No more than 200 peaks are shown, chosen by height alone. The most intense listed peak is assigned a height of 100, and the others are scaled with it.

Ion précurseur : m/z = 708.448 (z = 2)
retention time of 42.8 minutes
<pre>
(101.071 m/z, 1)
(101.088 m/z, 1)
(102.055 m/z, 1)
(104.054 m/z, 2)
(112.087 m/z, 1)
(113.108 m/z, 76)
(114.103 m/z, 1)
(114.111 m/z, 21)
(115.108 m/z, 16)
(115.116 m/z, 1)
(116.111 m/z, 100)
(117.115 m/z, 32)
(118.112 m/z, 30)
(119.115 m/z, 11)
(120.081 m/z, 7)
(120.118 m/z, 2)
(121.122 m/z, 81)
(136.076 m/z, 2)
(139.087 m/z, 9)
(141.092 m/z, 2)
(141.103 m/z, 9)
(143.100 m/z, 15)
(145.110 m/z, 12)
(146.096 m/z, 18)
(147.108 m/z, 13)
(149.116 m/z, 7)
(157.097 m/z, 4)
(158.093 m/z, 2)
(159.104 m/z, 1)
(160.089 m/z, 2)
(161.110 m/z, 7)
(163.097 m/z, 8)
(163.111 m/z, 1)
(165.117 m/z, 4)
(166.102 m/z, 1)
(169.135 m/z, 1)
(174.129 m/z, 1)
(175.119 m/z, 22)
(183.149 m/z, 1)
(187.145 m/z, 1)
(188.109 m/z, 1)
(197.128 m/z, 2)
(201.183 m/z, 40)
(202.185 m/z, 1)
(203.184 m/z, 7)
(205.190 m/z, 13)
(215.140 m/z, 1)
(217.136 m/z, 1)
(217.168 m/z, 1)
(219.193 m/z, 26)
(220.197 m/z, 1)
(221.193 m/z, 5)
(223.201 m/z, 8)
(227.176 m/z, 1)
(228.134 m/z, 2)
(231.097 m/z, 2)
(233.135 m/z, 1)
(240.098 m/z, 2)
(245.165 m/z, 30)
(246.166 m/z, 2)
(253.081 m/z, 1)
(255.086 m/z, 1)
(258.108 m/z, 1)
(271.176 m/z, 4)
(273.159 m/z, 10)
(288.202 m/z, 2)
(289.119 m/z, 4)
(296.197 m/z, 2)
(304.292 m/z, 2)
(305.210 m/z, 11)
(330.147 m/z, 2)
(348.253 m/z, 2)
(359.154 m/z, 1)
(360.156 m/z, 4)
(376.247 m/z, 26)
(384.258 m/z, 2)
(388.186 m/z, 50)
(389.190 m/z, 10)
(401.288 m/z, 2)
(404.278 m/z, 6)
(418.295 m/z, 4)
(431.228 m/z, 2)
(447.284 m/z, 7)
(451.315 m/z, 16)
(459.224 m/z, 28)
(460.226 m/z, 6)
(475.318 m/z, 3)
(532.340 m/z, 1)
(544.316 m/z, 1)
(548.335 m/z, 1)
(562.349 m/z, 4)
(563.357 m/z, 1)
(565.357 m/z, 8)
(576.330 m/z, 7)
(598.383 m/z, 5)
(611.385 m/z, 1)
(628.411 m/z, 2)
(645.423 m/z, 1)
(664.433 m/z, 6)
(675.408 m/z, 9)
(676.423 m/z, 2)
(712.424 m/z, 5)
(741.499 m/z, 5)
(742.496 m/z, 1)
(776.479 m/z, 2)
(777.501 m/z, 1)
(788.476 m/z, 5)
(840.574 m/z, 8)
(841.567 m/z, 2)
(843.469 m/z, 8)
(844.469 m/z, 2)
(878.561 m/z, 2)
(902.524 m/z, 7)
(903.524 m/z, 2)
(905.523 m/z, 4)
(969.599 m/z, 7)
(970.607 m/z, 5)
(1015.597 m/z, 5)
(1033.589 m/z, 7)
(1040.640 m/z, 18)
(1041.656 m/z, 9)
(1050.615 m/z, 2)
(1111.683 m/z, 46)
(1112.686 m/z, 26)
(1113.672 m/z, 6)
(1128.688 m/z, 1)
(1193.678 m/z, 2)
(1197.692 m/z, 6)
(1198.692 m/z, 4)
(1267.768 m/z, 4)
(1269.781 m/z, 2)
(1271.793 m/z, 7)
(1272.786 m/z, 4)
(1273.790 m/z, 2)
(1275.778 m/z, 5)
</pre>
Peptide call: [iTRAQ8plex]-AAEVLNLLLR
How sure: 99%
Other contenders: none found
Modifications: an iTRAQ 8-plex tag on the N-terminus | Molecular formula: C57[13C]7H114N17[15N]O17 | Calculated mass: 1414.8815 Da | Bonds covered: 9 of 9 | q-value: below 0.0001 | Taxon: Acanthochromis polyacanthus | Precursor neutral mass: 1414.881 Da | Order not fixed by the main ion series: none
Annotated peaks: 175.119 is y1 | 288.202 is y2 | 401.288 is y3 | 628.411 is y5 | 741.499 is y6 | 840.574 is y7 | 969.599 is y8 | 1040.640 is y9 | 376.247 is b1 | 447.284 is b2 | 576.330 is b3 | 675.408 is b4 | 788.476 is b5 | 902.524 is b6 | 1015.597 is b7 | 1128.688 is b8 | 158.093 is y1-NH3 | 271.176 is y2-NH3 | 384.258 is y3-NH3 | 611.385 is y5-NH3 | 1111.683 is b8-NH3 | 348.253 is a1 | 548.335 is a3 | 102.055 is Imm-E | 112.087 is Imm-R-NH3 | 305.210 is whole tag | 113.108 is reporter | 114.103 is reporter | 114.111 is reporter | 115.108 is reporter | 115.116 is reporter | 116.111 is reporter | 117.115 is reporter | 118.112 is reporter | 119.115 is reporter | 120.118 is reporter | 121.122 is reporter | 742.496 is y6 isotope | 903.524 is b6 isotope | 970.607 is y8 isotope | 1112.686 is b8-NH3 isotope
Looks chimeric with: [iTRAQ8plex]-VASITEQVLTLVNK[iTRAQ8plex] (3+, m/z 708.44): 451.315 is y1 | 475.318 is b2 | 562.349 is b3 | 565.357 is y2 | 776.479 is b5 | 878.561 is y5 | 905.523 is b6

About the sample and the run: The sample analysed here came from Acanthochromis polyacanthus. Sample conditions: material: whole brain; time: juvenile, 5 weeks old; extract: protein, tryptic peptides, SCX fractionated; mixed channels: control and elevated CO2 (short-term, long-term, inter-generational) for sensitive and tolerant parental phenotypes. Peptides were generated by digestion with trypsin. Data were collected on Q Exactive HF.